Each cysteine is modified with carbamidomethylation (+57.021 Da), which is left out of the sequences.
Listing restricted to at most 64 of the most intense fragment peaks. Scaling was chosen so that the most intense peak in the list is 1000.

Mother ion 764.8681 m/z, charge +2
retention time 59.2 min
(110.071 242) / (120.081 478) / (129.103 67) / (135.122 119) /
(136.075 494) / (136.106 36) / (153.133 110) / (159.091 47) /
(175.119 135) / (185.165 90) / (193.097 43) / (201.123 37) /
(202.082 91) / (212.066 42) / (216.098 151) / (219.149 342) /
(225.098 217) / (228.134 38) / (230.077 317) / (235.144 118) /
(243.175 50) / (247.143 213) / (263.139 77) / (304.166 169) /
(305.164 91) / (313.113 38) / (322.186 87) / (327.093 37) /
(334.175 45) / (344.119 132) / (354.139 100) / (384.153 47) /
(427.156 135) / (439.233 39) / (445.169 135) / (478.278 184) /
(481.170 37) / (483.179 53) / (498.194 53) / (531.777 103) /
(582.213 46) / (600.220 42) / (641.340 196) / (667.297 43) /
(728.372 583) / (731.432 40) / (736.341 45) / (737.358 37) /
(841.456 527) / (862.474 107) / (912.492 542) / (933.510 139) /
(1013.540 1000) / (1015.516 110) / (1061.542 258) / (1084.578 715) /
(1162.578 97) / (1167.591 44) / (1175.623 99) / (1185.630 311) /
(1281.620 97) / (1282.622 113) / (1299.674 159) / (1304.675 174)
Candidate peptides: {"NDNTATALSYGVFR": "high"}
Molecular formula: C66H101N19O23; Precursor mass error: -6.6 ppm; Matched intensity: 70%; Bond coverage: 11 of 13; Source protein: Hypoxia up-regulated protein 1 (HYOU1, Q9Y4L1); Protein positions: 204-217; Protein's organism: Homo sapiens; Neutral mass: 1527.722 Da
Explained peaks: 120.08 (F immonium) | 136.08 (Y immonium) | 175.12 (y1+) | 201.12 (LS internal) | 202.08 (a2+) | 212.07 (b2-H2O+) | 216.10 (NT internal) | 219.15 (VF-CO internal) | 230.08 (b2+) | 247.14 (VF internal) | 304.17 (GVF internal) | 305.16 (y2-NH3+) | 322.19 (y2+) | 327.09 (b3-NH3+) | 344.12 (b3+) | 427.16 (b4-H2O+) | 445.17 (b4+) | 478.28 (y4+) | 498.19 (b5-H2O+) | 600.22 (b6-NH3+) | 641.34 (y5+) | 728.37 (y6+) | 841.46 (y7+) | 912.49 (y8+) | 1013.54 (y9+) | 1084.58 (y10+) | 1185.63 (y11+) | 1299.67 (y12+)

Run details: Sample: Homo sapiens. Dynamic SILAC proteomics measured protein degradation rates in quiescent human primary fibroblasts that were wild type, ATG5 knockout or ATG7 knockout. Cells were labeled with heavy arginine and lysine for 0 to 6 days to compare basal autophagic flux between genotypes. Conditions of this sample: strain: HCA2-hTert; material: primary fibroblasts; genotype: ATG7 knockout; treatment: heavy SILAC labeling (13C6 Arg, 13C6 Lys); time: 6 days of labeling; medium: SILAC MEM with 15% dialyzed FBS; setting: confluent quiescent culture. The data were collected using HCD fragmentation.